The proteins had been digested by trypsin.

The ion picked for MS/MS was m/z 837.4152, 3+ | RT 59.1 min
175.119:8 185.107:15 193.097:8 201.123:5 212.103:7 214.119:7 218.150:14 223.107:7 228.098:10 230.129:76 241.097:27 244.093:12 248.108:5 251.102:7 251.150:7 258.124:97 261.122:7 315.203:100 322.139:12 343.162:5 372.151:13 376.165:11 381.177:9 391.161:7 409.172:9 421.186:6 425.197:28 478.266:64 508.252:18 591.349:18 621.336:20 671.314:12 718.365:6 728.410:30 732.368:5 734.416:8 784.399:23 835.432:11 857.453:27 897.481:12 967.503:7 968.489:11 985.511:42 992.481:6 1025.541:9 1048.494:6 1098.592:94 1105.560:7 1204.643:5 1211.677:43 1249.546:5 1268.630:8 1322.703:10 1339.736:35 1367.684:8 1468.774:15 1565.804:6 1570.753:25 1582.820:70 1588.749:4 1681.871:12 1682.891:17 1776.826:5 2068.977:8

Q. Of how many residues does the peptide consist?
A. It contains 21 residues.

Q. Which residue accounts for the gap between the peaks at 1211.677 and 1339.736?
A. Observed 128.059, residue mass 128.059, matched to glutamine (Q).

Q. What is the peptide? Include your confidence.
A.
1. WAYSTGYVNEQILQEHIYPAK: 99%

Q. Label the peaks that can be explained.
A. y3 (315.203), b2 (258.124), y9 (1098.592), a2 (230.129), y13 (1582.820), y4 (478.266), y10 (1211.677), y8 (985.511), y11 (1339.736), y6 (728.410), y7 (857.453), internal LQEH (508.252), y5 (591.349), y12 (1468.774), y2 (218.150), internal NEQ (372.151), internal NE (244.093), internal AYS (322.139), y8-NH3 (968.489), y11-NH3 (1322.703), internal YSTG (409.172), internal YS-CO (223.107), internal VN (214.119), internal YP (261.122), y8-H2O (967.503), internal HI (251.150), internal YS (251.102), y13-NH3 (1565.804), b3 (421.186), internal VNE (343.162), y2-NH3 (201.123)

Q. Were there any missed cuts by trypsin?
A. No.

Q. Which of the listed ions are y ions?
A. y2, y3, y4, y5, y6, y7, y8, y9, y10, y11, y12 and y13.

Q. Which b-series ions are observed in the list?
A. b2 and b3.